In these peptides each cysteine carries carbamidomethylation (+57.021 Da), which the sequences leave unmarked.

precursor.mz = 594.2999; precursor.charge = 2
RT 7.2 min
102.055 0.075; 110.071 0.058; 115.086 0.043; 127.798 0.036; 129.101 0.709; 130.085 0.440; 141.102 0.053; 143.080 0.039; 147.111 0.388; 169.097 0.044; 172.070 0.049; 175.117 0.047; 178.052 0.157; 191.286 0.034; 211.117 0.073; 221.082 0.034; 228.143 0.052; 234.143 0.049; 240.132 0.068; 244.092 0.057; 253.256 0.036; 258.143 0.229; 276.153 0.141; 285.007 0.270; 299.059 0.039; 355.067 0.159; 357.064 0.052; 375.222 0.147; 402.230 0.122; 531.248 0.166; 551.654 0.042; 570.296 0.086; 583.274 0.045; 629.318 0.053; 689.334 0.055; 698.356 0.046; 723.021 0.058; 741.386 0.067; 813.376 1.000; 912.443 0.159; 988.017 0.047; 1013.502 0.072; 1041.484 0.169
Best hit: AREAAAAGDVEK
Est. probability: 99%
Modifications: none | Molecular formula: C48H82N16O19 | Calculated monoisotopic mass: 1186.5942 Da | Explained intensity: 68% | Bonds covered: 7 of 11 | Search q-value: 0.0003 | Protein: Small ribosomal subunit protein bS20 (rpsT, Q9RDM3) | Taxon: Streptomyces coelicolor | Stretches of unproven order: A1-R2, E3-A5, A7-G8
Assignments:
- 813.38: b9
- 129.10: y1-H2O
- 130.09: y1-NH3
- 147.11: y1
- 258.14: y2-H2O
- 1041.48: b11
- 912.44: b10
- 375.22: y3
- 276.15: y2
- 570.30: b6
- 102.06: Imm-E
- 211.12: b2-NH3
- 244.09: int. AGD
- 689.33: y7
- 228.14: b2
- 698.36: b8
- 115.09: int. AA-CO
- 143.08: int. AA

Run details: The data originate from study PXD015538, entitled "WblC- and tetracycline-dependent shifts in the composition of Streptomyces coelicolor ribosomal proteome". The sample analysed here came from Streptomyces coelicolor A3(2). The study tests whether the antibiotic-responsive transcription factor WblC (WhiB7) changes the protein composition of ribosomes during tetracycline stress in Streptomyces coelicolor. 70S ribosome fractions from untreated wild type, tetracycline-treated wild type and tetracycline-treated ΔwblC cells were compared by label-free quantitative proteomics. The sample: strain: A3(2); material: 70S ribosome fraction; genotype: wild type; treatment: untreated. The proteins underwent trypsin digestion. Recorded with HCD fragmentation (instrument: Q Exactive).